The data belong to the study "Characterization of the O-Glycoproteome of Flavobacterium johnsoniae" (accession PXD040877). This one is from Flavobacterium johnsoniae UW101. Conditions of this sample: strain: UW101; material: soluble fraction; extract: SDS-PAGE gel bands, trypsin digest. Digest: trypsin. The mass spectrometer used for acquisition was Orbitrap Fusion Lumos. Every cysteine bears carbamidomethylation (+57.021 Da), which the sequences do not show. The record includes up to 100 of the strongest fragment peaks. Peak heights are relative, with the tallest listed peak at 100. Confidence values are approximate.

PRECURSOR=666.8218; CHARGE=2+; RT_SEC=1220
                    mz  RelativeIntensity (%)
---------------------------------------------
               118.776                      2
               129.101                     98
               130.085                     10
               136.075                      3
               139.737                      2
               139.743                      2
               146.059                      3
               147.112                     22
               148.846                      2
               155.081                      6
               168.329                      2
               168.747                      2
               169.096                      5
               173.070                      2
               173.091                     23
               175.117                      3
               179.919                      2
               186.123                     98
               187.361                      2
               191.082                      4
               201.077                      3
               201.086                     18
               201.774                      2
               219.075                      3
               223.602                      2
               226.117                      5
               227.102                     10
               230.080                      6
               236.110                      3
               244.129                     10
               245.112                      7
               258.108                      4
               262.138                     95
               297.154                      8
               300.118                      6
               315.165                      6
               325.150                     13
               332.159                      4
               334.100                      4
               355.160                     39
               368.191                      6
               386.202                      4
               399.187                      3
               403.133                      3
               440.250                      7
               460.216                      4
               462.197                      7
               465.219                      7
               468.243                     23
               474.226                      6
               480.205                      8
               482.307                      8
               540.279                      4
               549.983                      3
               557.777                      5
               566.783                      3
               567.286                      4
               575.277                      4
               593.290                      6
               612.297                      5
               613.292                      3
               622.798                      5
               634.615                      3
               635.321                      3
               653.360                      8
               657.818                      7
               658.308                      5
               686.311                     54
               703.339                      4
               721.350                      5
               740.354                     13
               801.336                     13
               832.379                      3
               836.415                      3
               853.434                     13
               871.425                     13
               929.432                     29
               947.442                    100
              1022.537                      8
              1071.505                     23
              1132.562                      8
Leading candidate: AEGKPEQIW[Dioxidation]DK [90%]
Monoisotopic mass: 1331.6357 Da
Error: -5.0 ppm
Explained intensity: 84%
Cleavages seen: 8 of 10
Source protein: Elongation factor Ts (tsf, A5FJI4)
Position in protein: 255-265
Taxon: Flavobacterium johnsoniae
Assigned peaks: {"y1-H2O": 129.101, "y1-NH3": 130.085, "y1": 147.112, "a2": 173.091, "internal-GK": 186.123, "b2": 201.086, "internal-PE": 227.102, "y2-H2O": 244.129, "y2-NH3": 245.112, "b3": 258.108, "y2": 262.138, "internal-EGK-H2O": 297.154, "internal-EGK": 315.165, "internal-IW[Dioxidation]": 332.159, "internal-W[Dioxidation]D": 334.100, "internal-PEQ": 355.160, "b4-H2O": 368.191, "b4": 386.202, "internal-QIW[Dioxidation]": 460.216, "y3-H2O": 462.197, "y7-H2O++": 465.219, "internal-PEQI": 468.243, "y7++": 474.226, "y3": 480.205, "y9-H2O++": 557.777, "y9++": 566.783, "y9++ 13C": 567.286, "y4-H2O": 575.277, "y4": 593.290, "b6": 612.297, "precursor-H2O++": 657.818, "precursor-NH3++": 658.308, "internal-PEQIW[Dioxidation]": 686.311, "y5-H2O": 703.339, "y5": 721.350, "b7": 740.354, "internal-PEQIW[Dioxidation]D": 801.336, "y6-H2O": 832.379, "b8-NH3": 836.415, "b8": 853.434, "y7-H2O": 929.432, "y7": 947.442, "b9": 1071.505, "y9": 1132.562}